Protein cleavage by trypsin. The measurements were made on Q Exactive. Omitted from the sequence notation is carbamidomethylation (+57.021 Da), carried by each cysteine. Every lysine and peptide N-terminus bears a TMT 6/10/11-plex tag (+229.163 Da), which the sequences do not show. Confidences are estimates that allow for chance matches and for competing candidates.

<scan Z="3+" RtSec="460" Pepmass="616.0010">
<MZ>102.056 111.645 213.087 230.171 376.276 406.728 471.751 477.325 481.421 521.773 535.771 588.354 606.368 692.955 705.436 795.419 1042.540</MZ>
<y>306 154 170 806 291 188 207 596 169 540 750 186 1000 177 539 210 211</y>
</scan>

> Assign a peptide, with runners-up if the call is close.
- RPAEEEEAVETK (confidence 99%)

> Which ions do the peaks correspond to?
376.276: y1
477.325: y2
606.368: y3
705.436: y4
406.728: b5(2+)
535.771: b7(2+)
588.354: y3-H2O
795.419: b5-NH3
102.056: immonium E
230.171: intact tag